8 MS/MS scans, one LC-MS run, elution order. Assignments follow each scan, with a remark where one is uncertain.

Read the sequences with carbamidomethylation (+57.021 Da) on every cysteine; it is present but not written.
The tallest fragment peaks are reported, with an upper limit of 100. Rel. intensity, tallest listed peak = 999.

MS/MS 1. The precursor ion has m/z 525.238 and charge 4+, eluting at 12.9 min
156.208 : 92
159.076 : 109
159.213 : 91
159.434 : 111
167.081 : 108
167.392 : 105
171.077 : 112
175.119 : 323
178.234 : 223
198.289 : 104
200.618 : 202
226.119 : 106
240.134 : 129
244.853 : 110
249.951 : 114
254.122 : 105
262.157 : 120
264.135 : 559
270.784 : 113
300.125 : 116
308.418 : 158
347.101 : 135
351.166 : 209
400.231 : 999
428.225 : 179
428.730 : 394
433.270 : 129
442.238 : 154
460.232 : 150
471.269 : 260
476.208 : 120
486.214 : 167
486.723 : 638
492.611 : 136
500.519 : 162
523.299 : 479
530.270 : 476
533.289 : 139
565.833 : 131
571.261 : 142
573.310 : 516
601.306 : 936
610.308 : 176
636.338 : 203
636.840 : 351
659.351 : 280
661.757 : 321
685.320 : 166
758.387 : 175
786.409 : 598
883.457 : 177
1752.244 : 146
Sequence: DACKKS[+79.9663]PEQESVSTAPQR
Match confidence: 75%
Next best: DACKKSPEQES[+79.9663]VSTAPQR (confidence 15%)
The peaks do not settle the modification site.
Species: Mus musculus
Annotated peaks for the first candidate: 159.076 a2 | 175.119 y1 | 200.618 y3++ | 347.101 b3 | 400.231 y3 | 471.269 y4 | 659.351 y6 | 661.757 b11-H2O++

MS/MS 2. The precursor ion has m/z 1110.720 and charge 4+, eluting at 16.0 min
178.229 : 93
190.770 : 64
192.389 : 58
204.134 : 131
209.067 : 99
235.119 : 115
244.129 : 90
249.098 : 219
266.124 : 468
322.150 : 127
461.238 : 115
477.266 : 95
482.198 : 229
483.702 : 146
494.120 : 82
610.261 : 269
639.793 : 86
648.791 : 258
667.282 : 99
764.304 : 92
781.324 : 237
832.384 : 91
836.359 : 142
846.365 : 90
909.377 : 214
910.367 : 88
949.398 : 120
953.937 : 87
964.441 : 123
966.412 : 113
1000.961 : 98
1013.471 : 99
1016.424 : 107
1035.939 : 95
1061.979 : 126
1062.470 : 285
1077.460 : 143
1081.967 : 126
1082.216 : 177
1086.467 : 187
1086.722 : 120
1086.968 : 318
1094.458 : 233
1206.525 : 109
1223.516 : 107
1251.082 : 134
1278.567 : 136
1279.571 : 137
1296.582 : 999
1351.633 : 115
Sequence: HQSEQGNQGQESDSEAEGEDKAAGS[+79.9663]KEHIPHTEQQDQEGK
Match confidence: 65%
Next best: HQSEQGNQGQESDS[+79.9663]EAEGEDKAAGSKEHIPHTEQQDQEGK (confidence 15%); HQSEQGNQGQES[+79.9663]DSEAEGEDKAAGSKEHIPHTEQQDQEGK (confidence 10%)
The peaks do not settle the modification site.
Species: Mus musculus
Annotated peaks for the first candidate: 204.134 y2 | 235.119 int. PH | 244.129 int. DK | 249.098 b2-NH3 | 266.124 b2 | 461.238 y4 | 482.198 b4 | 483.702 b9++ | 610.261 b5 | 639.793 y11-H2O++ | 648.791 y11++ | 667.282 b6 | 764.304 b7-NH3 | 781.324 b7 | 832.384 y7 | 909.377 b8 | 966.412 b9 | 1000.961 y18-H3PO4++ | 1062.470 y9 | 1094.458 b10 | 1223.516 b11 | 1251.082 y23-H3PO4++ | 1278.567 y11-H2O | 1279.571 y11-NH3 | 1296.582 y11

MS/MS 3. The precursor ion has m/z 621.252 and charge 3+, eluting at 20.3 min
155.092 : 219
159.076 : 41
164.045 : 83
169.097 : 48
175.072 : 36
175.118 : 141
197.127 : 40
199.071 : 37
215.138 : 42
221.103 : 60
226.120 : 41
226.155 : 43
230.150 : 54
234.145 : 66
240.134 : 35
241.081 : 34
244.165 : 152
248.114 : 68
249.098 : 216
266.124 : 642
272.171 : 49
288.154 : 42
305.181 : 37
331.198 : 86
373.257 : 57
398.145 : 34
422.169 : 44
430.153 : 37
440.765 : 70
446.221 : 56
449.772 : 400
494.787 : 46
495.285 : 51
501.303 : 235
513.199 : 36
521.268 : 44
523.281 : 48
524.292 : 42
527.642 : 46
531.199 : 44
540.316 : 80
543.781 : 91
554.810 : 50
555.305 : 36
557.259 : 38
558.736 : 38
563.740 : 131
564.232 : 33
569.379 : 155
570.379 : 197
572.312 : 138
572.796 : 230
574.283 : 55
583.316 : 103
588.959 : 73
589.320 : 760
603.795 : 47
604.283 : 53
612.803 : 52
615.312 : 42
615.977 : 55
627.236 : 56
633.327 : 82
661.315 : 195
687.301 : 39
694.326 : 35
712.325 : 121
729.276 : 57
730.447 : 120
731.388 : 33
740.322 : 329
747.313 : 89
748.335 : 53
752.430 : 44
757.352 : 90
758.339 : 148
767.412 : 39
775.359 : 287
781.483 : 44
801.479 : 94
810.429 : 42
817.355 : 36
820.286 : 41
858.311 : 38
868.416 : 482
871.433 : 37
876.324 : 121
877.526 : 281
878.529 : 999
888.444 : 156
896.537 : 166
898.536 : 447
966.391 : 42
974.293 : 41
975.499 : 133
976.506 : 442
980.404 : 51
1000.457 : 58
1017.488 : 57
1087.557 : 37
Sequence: SASS[+79.9663]DTSEELNSQDSPK
Match confidence: 35%
Next best: SAS[+79.9663]SDTSEELNSQDSPK (confidence 25%); SASSDT[+79.9663]SEELNSQDSPK (confidence 15%); SASSDTS[+79.9663]EELNSQDSPK (confidence 10%)
The peaks do not settle the modification site.
Species: Mus musculus
Annotated peaks for the first candidate: 159.076 b2 | 226.155 y2-H2O | 244.165 y2 | 331.198 y3 | 430.153 b5-H3PO4 | 446.221 y4 | 531.199 b6-H3PO4 | 557.259 y5-NH3 | 574.283 y5 | 661.315 y6 | 757.352 y7-H2O | 758.339 y7-NH3 | 775.359 y7 | 876.324 b9-H3PO4 | 888.444 y8 | 974.293 b9 | 1000.457 y9-NH3 | 1017.488 y9

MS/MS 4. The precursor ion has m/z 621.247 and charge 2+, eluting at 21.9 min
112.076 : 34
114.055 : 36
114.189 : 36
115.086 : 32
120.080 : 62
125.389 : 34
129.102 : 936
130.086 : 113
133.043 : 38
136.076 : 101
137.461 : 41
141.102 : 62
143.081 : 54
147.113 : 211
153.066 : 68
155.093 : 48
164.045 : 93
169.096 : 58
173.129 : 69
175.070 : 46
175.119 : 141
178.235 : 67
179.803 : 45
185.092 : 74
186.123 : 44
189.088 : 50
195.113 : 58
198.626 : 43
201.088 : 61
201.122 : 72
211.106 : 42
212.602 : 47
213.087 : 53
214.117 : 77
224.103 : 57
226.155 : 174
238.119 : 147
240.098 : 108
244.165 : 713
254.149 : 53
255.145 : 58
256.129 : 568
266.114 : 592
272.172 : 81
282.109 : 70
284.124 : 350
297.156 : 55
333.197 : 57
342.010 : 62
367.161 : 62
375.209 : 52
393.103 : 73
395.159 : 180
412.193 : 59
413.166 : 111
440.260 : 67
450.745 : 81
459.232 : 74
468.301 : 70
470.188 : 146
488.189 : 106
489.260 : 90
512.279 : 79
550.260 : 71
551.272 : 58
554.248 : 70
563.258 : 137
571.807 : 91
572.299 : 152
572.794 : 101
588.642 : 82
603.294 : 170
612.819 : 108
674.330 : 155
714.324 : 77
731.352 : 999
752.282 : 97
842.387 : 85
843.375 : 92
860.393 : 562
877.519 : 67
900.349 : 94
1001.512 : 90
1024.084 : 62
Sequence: [+42.0106]-AS[+79.9663]TEGANNMPK
Match confidence: 50%
Next best: [+42.0106]-AST[+79.9663]EGANNMPK (confidence 45%)
The peaks do not settle the modification site.
Species: Mus musculus
Annotated peaks for the first candidate: 114.055 b1 | 129.102 y1-H2O | 130.086 y1-NH3 | 147.113 y1 | 226.155 y2-H2O | 244.165 y2 | 284.124 b3-H3PO4 | 375.209 y3 | 413.166 b4-H3PO4 | 470.188 b5-H3PO4 | 603.294 y5 | 674.330 y6 | 714.324 y7-NH3 | 731.352 y7 | 842.387 y8-H2O | 843.375 y8-NH3 | 860.393 y8 | 900.349 b9-H3PO4

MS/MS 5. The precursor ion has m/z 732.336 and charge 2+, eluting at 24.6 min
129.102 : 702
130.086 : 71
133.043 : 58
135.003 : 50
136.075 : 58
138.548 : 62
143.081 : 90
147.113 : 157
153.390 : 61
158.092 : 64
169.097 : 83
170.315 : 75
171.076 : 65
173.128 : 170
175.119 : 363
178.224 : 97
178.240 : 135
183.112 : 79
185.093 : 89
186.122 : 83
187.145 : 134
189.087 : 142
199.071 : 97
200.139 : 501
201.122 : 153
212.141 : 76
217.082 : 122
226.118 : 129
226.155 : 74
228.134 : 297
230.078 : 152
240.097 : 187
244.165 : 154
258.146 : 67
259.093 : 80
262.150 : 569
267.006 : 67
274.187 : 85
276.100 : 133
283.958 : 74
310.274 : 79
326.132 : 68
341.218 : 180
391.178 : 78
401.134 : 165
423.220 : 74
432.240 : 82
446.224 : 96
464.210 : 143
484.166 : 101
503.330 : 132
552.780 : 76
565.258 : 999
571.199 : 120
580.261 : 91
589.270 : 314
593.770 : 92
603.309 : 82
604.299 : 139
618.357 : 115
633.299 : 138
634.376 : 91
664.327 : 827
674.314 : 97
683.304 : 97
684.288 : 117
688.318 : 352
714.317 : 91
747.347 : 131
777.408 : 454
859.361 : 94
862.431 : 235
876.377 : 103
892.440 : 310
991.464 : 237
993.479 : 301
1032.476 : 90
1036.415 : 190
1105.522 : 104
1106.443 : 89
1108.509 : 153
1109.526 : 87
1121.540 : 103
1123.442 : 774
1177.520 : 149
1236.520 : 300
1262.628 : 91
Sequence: NLLSCENSDQGAR
Match confidence: 99%
Species: Mus musculus; Residues whose order the peaks leave open: N1-L2, S8-A12
Annotated peaks: 133.043 Imm-C(cam) | 158.092 y1-NH3 | 175.119 y1 | 200.139 a2 | 228.134 b2 | 341.218 b3 | 633.299 y6 | 747.347 y7 | 859.361 y8-NH3 | 876.377 y8 | 1036.415 y9 | 1123.442 y10 | 1236.520 y11

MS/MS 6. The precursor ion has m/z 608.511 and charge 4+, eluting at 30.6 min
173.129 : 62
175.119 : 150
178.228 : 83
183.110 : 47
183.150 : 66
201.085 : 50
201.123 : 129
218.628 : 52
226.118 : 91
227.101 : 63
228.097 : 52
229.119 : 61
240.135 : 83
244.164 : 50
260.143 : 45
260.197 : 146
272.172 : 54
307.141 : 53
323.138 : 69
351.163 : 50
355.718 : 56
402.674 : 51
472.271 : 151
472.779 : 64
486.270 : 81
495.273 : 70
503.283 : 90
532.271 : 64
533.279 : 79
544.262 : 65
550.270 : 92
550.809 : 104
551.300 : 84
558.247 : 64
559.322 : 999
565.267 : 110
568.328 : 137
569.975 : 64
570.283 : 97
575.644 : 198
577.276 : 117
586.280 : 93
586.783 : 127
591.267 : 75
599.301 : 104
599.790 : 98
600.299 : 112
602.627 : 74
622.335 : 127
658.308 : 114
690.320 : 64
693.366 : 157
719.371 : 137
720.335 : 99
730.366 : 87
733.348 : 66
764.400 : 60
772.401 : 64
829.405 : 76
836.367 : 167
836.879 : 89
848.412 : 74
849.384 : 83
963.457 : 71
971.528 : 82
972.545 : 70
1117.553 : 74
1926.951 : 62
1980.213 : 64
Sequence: KMVSSEGS[+79.9663]TESEHLEGMEAGQK
Match confidence: 55%
Next best: KMVSSEGST[+79.9663]ESEHLEGMEAGQK (confidence 30%)
The peaks do not settle the modification site.
Species: Mus musculus
Annotated peaks for the first candidate: 260.143 b2 | 351.163 b7-H2O++ | 532.271 y5 | 533.279 b5 | 550.270 y10++ | 658.308 y12++ | 720.335 y7 | 836.367 y16-H3PO4++ | 849.384 y8

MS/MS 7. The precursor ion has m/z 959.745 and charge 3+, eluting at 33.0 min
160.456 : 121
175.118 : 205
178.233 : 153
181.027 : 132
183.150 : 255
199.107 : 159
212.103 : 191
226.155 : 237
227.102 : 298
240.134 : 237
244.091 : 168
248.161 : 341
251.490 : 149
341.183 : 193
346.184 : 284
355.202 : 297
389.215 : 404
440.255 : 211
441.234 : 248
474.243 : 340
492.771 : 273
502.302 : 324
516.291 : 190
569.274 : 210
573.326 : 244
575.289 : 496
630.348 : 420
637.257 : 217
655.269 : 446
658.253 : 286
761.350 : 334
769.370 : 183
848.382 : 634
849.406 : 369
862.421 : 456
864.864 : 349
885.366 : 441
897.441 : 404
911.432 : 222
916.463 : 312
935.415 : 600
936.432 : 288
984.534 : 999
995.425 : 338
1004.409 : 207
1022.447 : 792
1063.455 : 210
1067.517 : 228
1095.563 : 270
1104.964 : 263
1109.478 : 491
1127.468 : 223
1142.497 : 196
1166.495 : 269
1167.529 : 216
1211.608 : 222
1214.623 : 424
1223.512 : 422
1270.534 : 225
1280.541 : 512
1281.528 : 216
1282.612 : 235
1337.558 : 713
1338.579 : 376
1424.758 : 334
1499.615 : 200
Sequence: LQDS[+79.9663]RSLDGLSGACGGGGSSSSGETGAGGGR
Match confidence: 55%
Next best: LQDSRS[+79.9663]LDGLSGACGGGGSSSSGETGAGGGR (confidence 45%)
The peaks do not settle the modification site.
Species: Mus musculus
Annotated peaks for the first candidate: 175.118 y1 | 346.184 y4 | 474.243 y6 | 575.289 y7 | 761.350 y9 | 848.382 y10 | 897.441 b8-H3PO4 | 935.415 y11 | 995.425 b8 | 1022.447 y12 | 1109.478 y13 | 1166.495 y14 | 1211.608 b12-H3PO4 | 1223.512 y15 | 1280.541 y16 | 1337.558 y17

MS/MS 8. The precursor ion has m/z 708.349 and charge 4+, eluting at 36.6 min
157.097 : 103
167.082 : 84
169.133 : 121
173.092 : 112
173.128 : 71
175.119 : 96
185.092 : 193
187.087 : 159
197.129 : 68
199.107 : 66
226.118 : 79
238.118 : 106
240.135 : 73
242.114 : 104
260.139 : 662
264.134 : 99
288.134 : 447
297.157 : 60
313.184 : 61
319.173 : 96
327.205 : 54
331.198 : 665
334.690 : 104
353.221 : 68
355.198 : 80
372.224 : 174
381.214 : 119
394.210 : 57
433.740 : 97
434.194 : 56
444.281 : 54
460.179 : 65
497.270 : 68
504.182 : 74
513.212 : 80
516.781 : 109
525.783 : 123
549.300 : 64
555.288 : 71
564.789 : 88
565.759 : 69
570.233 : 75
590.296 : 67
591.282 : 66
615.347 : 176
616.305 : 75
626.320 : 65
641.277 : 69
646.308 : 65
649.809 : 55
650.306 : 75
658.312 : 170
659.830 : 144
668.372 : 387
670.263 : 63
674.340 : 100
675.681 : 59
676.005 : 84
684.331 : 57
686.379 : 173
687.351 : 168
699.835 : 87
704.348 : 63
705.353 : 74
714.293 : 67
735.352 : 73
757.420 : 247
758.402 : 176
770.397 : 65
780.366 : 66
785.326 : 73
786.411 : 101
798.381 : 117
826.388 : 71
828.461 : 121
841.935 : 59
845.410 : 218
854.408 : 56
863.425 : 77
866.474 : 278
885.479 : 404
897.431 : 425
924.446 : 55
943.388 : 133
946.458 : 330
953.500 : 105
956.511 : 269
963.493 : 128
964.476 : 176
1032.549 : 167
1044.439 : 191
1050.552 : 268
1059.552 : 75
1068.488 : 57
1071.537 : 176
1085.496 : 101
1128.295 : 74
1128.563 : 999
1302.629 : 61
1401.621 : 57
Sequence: AAEEKEPAAPAS[+79.9663]PAPSPVPSPTPAQPQK
Match confidence: 85%
Next best: AAEEKEPAAPASPAPS[+79.9663]PVPSPTPAQPQK (confidence 5%)
The peaks do not settle the modification site.
Species: Mus musculus; Residues whose order the peaks leave open: A1-A8, P10-V18, P21-T22, P23-Q25, P26-K28
Annotated peaks for the first candidate: 240.135 int. PAA | 297.157 int. PAQ | 334.690 y6++ | 355.198 y3-NH3 | 372.224 y3 | 381.214 int. PSPV | 394.210 int. PAQP | 433.740 y8++ | 504.182 int. PAS[+79.9663]PA | 516.781 y10-H2O++ | 525.783 y10++ | 549.300 int. PAPSPV | 616.305 b13-H3PO4++ | 641.277 b6-NH3 | 668.372 y6 | 826.388 b8 | 866.474 y8 | 897.431 b9 | 953.500 y9 | 1032.549 y10-H2O | 1050.552 y10 | 1302.629 b14-H3PO4

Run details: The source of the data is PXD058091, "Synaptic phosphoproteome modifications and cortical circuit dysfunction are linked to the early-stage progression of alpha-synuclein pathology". Sample from Mus musculus. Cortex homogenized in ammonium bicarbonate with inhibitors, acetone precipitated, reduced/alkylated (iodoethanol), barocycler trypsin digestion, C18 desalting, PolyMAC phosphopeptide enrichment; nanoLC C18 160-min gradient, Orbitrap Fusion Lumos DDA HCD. Sample conditions: strain: C57; material: sensorimotor cortex homogenate; treatment: alpha-synuclein preformed fibrils; time: 3 months post-injection; extract: phosphopeptide enrichment (PolyMAC). The proteins had been digested by trypsin. Note that the data were acquired on Orbitrap Fusion Lumos with HCD fragmentation.